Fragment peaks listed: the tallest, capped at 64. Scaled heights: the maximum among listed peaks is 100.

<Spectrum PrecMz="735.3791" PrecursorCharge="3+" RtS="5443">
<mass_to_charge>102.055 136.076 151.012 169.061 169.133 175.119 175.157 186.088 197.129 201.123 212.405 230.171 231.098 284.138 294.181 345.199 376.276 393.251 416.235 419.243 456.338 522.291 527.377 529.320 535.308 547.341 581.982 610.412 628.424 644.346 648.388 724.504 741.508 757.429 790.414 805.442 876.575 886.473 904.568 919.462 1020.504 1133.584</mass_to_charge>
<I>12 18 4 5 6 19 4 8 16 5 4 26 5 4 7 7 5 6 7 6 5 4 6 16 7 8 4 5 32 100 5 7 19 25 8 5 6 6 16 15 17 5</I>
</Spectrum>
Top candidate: (+229.16)-DALDLEGQLTEEEIMIR
Assignment confidence: confident, 99%
Modified residues: a TMT 6/10/11-plex tag on the N-terminus; Calculated mass: 2203.1245 Da; Precursor mass error: -4.1 ppm; Measured neutral mass: 2203.115 Da; Order not shown by the fragments: G7-Q8, E12-I14, M15-I16
Peak assignments: 102.06 [E immonium], 175.12 [y1], 186.09 [internal-GQ], 230.17 [whole tag], 231.10 [internal-TE], 345.20 [b1], 416.24 [b2], 419.24 [y3], 529.32 [b3], 644.35 [b4], 757.43 [b5], 790.41 [y6], 886.47 [b6], 919.46 [y7], 1020.50 [y8], 1133.58 [y9]

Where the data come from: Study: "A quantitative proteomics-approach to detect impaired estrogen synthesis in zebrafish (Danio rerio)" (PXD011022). The biological material was derived from Danio rerio. Sample details: material: liver; time: 21 days exposure. Digestion protease: trypsin. The experiment used Q Exactive as its mass spectrometer.